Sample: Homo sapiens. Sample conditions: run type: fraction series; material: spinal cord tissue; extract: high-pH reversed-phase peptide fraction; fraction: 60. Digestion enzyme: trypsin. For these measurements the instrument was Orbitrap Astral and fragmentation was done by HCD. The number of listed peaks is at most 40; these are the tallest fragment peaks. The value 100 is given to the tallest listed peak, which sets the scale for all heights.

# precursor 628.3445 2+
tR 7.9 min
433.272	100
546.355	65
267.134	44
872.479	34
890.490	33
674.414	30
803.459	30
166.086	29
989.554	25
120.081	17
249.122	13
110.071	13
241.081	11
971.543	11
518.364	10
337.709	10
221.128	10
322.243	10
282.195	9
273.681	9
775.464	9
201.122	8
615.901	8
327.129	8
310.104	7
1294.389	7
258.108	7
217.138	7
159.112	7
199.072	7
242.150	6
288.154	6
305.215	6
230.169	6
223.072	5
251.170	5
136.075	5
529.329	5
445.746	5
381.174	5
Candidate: [TMTpro]-QIQESVTF, 99%
Modified residues: a TMTpro tag on the N-terminus | Formula: C50[13C]7H91N11[15N]2O18 | Precursor error: -2.9 ppm | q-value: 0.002 | Source protein: Ankyrin-2 (ANK2, Q01484) | Protein positions: 1306-1313 | Protein's organism: Homo sapiens | Neutral mass: 1254.674 Da | Specificity: one end was not made by the enzyme | Order taken from the database: none
What each peak is: 120.081 = immonium F, 166.086 = y1, 201.122 = int(VT), 242.150 = int(IQ), 249.122 = y2-H2O, 258.108 = int(QE), 267.134 = y2, 288.154 = int(SVT), 305.215 = tag ion, 433.272 = b1, 518.364 = a2, 529.329 = b2-NH3, 546.355 = b2, 674.414 = b3, 775.464 = a4, 803.459 = b4, 872.479 = b5-H2O, 890.490 = b5, 971.543 = b6-H2O, 989.554 = b6